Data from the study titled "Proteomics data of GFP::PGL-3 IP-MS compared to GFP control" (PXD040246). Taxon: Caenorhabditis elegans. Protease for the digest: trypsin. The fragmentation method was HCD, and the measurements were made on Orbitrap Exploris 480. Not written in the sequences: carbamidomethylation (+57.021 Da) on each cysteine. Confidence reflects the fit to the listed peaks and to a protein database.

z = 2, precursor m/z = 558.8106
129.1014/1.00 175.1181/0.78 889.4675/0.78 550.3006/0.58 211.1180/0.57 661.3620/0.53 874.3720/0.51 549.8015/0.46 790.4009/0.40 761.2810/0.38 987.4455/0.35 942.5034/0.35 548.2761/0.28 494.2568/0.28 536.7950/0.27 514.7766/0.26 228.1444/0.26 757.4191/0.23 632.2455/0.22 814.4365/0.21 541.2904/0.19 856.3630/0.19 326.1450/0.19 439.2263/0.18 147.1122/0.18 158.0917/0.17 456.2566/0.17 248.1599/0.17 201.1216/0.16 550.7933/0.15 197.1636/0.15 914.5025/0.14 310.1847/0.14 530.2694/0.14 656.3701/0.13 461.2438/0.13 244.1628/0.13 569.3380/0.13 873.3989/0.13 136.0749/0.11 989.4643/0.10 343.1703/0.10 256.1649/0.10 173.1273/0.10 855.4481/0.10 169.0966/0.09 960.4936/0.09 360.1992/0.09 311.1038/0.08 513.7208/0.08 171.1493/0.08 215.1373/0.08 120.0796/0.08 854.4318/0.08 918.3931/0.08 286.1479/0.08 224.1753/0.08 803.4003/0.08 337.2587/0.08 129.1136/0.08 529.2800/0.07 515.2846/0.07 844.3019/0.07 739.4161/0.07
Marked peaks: y1+ = 175.1181, y3+ = 360.1992, y4+ = 461.2438, y5+ = 548.2761, y6+ = 661.3620, y7+ = 790.4009, y8+ = 889.4675, b2+ = 228.1444, b4+ = 456.2566, b5+ = 569.3380, b6+ = 656.3701, b7+ = 757.4191, b8+ = 814.4365, b9+ = 942.5034, y1-NH3+ = 158.0917, y2-NH3+ = 286.1479, y3-NH3+ = 343.1703, y5-H2O+ = 530.2694, y9-NH3++ = 514.7766, b2-NH3+ = 211.1180, b3-NH3+ = 310.1847, b4-NH3+ = 439.2263, a9+ = 914.5025, prec-H2O++ = 549.8015, prec-NH3++ = 550.3006, int LS-CO = 173.1273, int LS = 201.1216, immonium R = 129.1136
Top hit: ARVELSTGQR
Confidence: 99%
Close rivals: nothing close
Chemical formula: C45H81N17O16
Intensity explained: 55%
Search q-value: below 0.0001
Source protein: Probable splicing factor, arginine/serine-rich 6 (rsp-6, Q18409)
Taxon: Caenorhabditis elegans
Measured neutral mass: 1115.607 Da
Order taken from the database: A1-R2